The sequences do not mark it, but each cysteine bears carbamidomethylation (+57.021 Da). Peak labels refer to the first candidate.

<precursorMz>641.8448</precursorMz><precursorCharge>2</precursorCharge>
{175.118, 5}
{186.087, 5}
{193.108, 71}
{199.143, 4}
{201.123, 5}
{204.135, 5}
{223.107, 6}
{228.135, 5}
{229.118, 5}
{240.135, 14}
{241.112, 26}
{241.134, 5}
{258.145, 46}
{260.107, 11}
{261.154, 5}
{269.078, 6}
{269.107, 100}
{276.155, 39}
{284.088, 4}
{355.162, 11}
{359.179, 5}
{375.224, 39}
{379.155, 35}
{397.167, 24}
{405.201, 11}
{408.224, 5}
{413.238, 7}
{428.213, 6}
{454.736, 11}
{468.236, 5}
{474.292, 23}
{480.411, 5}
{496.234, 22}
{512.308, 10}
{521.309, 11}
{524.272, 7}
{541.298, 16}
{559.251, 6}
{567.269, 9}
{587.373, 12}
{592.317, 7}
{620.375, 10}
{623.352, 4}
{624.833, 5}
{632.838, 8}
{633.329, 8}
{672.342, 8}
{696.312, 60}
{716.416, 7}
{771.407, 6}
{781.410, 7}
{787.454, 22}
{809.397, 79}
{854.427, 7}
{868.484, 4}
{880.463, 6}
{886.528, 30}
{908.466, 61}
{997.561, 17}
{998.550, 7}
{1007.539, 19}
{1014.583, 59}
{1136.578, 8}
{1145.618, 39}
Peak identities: 276.155 y2 +EK | 375.224 y3 +V | 474.292 y4 +V | 587.373 y5 +I | 716.416 y6 +E | 787.454 y7 +A | 886.528 y8 +V | 1014.583 y9 +Q | 1145.618 y10 +M | 269.107 b2 +HM | 397.167 b3 +Q | 496.234 b4 +V | 567.269 b5 +A | 696.312 b6 +E | 809.397 b7 +I | 405.201 b7^2 | 908.466 b8 +V | 454.736 b8^2 | 1007.539 b9 +V | 1136.578 b10 +E | 258.145 y2-H2O | 997.561 y9-NH3 | 379.155 b3-H2O | 241.112 a2 | 468.236 a4 | 632.838 prec-H2O^2 | 633.329 prec-NH3^2 | 199.143 int VV | 201.123 int VE-CO | 228.135 int QV | 229.118 int VE | 260.107 int MQ | 413.238 int VAEI | 428.213 int QVAE
Sequences that fit:
1. HMQVAEIVVEK (firm)
Calculated monoisotopic mass: 1281.6751 Da
Error: -0.0 ppm
Matched intensity: 76%
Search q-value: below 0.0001
Taxon: Aquifex aeolicus
Precursor neutral mass: 1281.675 Da

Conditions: Species of origin: Aquifex aeolicus. Cells lysed, total soluble and membrane proteins solubilised in 5% SDS, trypsin digested on S-Trap micro columns; nano-LC C18 (EASY-spray) on Q Exactive Plus, top-10 data-dependent acquisition, Proteome Discoverer/Sequest search. The sample: strain: VF5; material: cells; medium: SME mineral medium with thiosulfate under H2/CO2; time: late exponential phase; extract: total protein extract (5% SDS), S-Trap digestion. The digesting enzyme was trypsin. Spectra were acquired by HCD fragmentation.